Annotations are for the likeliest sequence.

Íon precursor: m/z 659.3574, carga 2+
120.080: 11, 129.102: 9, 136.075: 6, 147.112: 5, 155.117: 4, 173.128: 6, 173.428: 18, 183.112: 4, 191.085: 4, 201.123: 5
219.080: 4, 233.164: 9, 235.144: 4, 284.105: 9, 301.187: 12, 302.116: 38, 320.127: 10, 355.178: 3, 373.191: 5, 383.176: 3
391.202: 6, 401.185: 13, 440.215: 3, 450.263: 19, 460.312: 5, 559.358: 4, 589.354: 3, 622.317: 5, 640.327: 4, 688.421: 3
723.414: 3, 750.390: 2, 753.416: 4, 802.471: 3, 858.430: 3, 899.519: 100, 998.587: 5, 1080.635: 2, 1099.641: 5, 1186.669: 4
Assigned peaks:
  129.102 y1-H2O
  147.112 y1
  173.128 int(TV-CO)
  183.112 int(TV-H2O)
  191.085 a2
  201.123 int(TV)
  219.080 b2
  302.116 b3-H2O
  320.127 b3
  401.185 b4-H2O
  440.215 int(PNVE)
  450.263 y8++
  460.312 y4
  589.354 y5
  640.327 int(PNVESL)
  688.421 y6
  802.471 y7
  899.519 y8
  998.587 y9
  1099.641 y10
  1186.669 y11
Ranked matches:
#1 MSTVPNVESLIK [99%]
Modifications: none
Molecular formula: C57H100N14O19S
Intensity explained: 69%
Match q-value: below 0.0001
From protein: Ferrous iron transport protein B (feoB, A0A3E2VMJ9)
Protein's organism: Enterocloster citroniae
Residues the ladder does not order: S9-I11

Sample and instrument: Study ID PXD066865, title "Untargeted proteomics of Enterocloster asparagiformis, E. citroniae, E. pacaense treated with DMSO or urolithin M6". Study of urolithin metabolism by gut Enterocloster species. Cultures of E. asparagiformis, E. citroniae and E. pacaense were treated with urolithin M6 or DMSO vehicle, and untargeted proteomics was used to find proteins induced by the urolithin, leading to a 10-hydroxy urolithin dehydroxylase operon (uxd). The protease used was trypsin. Analysis was carried out on Orbitrap Fusion.